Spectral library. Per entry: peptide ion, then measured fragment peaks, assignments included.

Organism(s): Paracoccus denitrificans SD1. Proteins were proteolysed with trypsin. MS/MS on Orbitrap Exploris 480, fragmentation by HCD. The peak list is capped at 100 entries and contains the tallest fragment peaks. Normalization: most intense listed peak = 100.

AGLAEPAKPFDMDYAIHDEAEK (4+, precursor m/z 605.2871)
169.0972	16	int(PA)
171.1127	20	int(GL)
171.1486	13	?
173.0920	29	int(AE-CO)
175.1190	28	?
185.1286	16	int(LA)
187.1076	9	?
197.1282	12	?
199.1444	6	?
199.1802	4	?
200.1394	35	int(AK)
201.0869	30	int(AE)
201.1241	4	?
214.1548	7	a3
217.1332	15	int(PF-CO)
235.1074	8	int(YA)
242.1497	65	b3
245.1277	8	int(PF)
258.1444	4	y2-H2O
262.1511	18	?
276.1563	4	y2
285.1908	10	a4
297.1917	43	int(PAK)
300.1905	11	?
313.1859	13	b4
329.1445	4	?
343.2010	8	?
347.1919	11	y3
360.1556	23	int(PFD)
364.6638	34	y6 2+
382.2053	4	?
397.2025	4	?
406.2222	12	?
414.2330	9	?
421.2070	15	y7 2+
451.7093	14	?
456.7238	4	y8 2+
476.2351	17	y4
490.2771	23	?
491.1918	4	int(PFDM)
495.2253	4	?
497.7376	11	?
511.7774	22	?
516.3108	4	?
538.2552	26	y9 2+
560.9114	8	y14 3+
569.7631	4	?
578.7717	8	?
582.2152	8	?
587.2823	10	?
591.2611	32	y5
595.7766	8	?
596.2869	10	?
603.6082	14	y15 3+
627.2901	4	y16 3+
656.3374	8	int(PAKPFD)
659.6396	75	y17 3+
661.2869	9	y11 2+
674.3825	11	?
696.6478	27	?
698.3582	6	?
698.8574	17	?
702.9879	4	?
716.4257	13	?
718.8024	7	y12 2+
726.3298	13	y19 3+
728.3197	78	y6
764.3828	12	?
767.3629	8	?
792.3358	12	y13 2+
807.9005	9	?
809.4230	10	?
811.4463	20	?
821.3903	4	?
821.8929	32	?
832.3595	4	?
840.3307	4	?
840.8631	100	y14 2+
857.4213	4	?
902.4064	18	?
904.9100	18	y15 2+
910.5049	4	?
912.4332	26	y8
915.9006	10	?
940.4277	11	y16 2+
968.4214	4	?
988.9549	34	y17 2+
1013.4326	10	?
1023.5635	4	?
1075.5071	19	y9
1080.5583	7	?
1102.4778	8	?
1136.5004	8	?
1190.5295	14	y10
1249.5813	7	?
1321.5709	10	y11
1436.5856	12	y12
1534.6112	6	?
1680.7389	15	?
1681.7220	12	?
Probability: 0.99

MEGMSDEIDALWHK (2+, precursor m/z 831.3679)
120.0807	11	?
129.1024	13	y1-H2O
130.0862	4	y1-NH3
134.8432	3	?
136.0755	8	?
136.4071	2	?
147.1124	12	y1
159.0779	3	?
159.0919	15	imm. W
161.0743	8	int(GM-CO)
170.0643	2	?
175.1193	11	?
185.0923	2	?
185.1281	2	int(AL)
188.0736	16	?
189.0692	10	int(GM)
199.1803	3	?
200.1402	2	?
201.1231	3	?
203.0660	2	int(SD)
215.0860	2	?
226.1186	3	?
227.1752	2	?
228.1329	3	?
233.0954	44	a2
244.1649	10	?
245.0774	4	int(DE)
245.1244	8	?
261.0907	42	b2
261.1201	3	?
266.1613	12	y2-H2O
276.1001	4	int(GMS)
284.1714	43	y2
284.2004	3	?
300.0989	3	b3-H2O
300.1564	3	int(IDA)
301.1333	3	?
318.1119	100	b3
324.1444	10	int(WH)
332.1086	3	int(SDE)
357.1269	2	?
373.1529	20	?
387.1367	4	?
405.1448	4	int(EGMS)
421.1578	8	a4
445.1941	2	int(SDEI)
449.1476	3	b4
451.2065	2	?
452.2440	2	y3-H2O
463.1488	2	int(MSDE)
470.2509	36	y3
489.2514	9	?
496.9721	2	?
502.1591	3	?
520.1757	3	?
536.1877	2	b5
583.3344	12	y4
589.9380	2	?
607.2945	8	y10 2+
623.3013	3	?
631.2005	3	?
654.3713	29	y5
664.3416	3	?
672.8208	3	y11 2+
684.4042	2	?
686.3837	4	?
692.3312	4	?
701.3293	12	y12 2+
704.2640	3	?
724.4038	3	?
736.3811	3	?
744.3155	2	?
757.3391	2	y13-NH3 2+
763.7434	2	?
765.8461	3	y13 2+
769.4000	32	y6
770.3919	7	?
813.3472	3	?
821.9238	2	?
822.9510	3	?
823.4460	8	?
826.3826	3	?
874.4647	4	?
882.4835	22	y7
932.4088	2	?
993.5244	4	y8-H2O
1011.5222	14	y8
1067.4735	3	?
1069.4747	3	?
1090.5280	4	?
1126.5541	32	y9
1172.6145	2	?
1205.5521	4	?
1213.5854	70	y10
1244.6359	8	?
1255.5360	4	?
1344.6193	10	y11
1401.6495	47	y12
1530.7095	3	?
1531.6927	4	?
Probability: 0.99

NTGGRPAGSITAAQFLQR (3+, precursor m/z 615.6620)
127.0865	7	?
129.0657	5	int(AG)
129.1024	17	?
136.0758	11	?
143.0816	17	int(AA)
143.1175	4	?
145.0973	16	int(TA-CO)
159.0916	50	?
159.1126	8	?
171.0760	17	?
173.0919	16	int(TA)
173.1285	8	int(SI-CO)
175.1192	34	y1
183.1486	15	?
185.1645	4	?
187.0866	9	?
187.1077	10	?
188.1028	34	a2
199.1805	9	?
200.1029	10	int(AQ)
200.1393	7	?
201.1238	17	int(SI)
213.0868	14	?
216.0981	32	b2
227.1758	13	?
229.1185	17	?
241.1326	5	?
244.1289	5	int(TAA)
244.1655	9	?
258.1614	38	?
284.1590	8	?
286.1552	72	?
303.1765	18	y2
312.1552	68	?
313.1547	4	?
330.1657	49	?
337.1908	14	?
369.1901	10	?
372.1886	4	int(TAAQ)
383.2323	5	?
385.2206	13	?
387.2029	20	?
390.6919	11	b9-H2O 2+
391.1860	4	b9-NH3 2+
411.2235	26	?
415.1959	18	?
416.2610	29	y3
433.2346	8	?
447.2318	5	b10-H2O 2+
468.2607	4	?
471.2216	7	?
486.2531	5	?
487.2903	4	?
488.2465	5	?
488.5930	4	?
488.7514	20	?
489.2477	21	?
497.7569	26	b11-H2O 2+
498.2358	49	?
506.7613	12	b11 2+
516.2448	24	?
525.2669	4	?
533.2748	10	b12-H2O 2+
542.2837	9	b12 2+
563.3300	65	y4
571.3241	16	?
587.3179	5	y11-H2O 2+
597.3010	12	?
674.3654	17	y5-NH3
691.3883	63	y5
711.3525	9	b8
732.3822	26	?
745.4000	4	y6-NH3
762.4248	95	y6
770.3865	4	a9
775.3997	10	?
779.4171	12	?
780.3719	18	b9-H2O
786.9373	7	y15 2+
797.4321	8	?
798.3836	45	b9
806.9341	10	y16-NH3 2+
807.4212	4	?
815.4438	100	y16 2+
833.4614	65	y7
845.4642	9	?
865.9741	9	y17 2+
866.4695	12	y17 2+ isotope
870.9587	10	?
883.4753	21	a10
893.4590	4	b10-H2O
904.4349	9	?
911.4710	31	b10
934.5104	63	y8
994.5118	9	b11-H2O
1003.5093	14	?
1012.5223	15	b11
1045.5472	8	?
1083.5453	8	b12
1154.6034	4	?
Probability: 0.99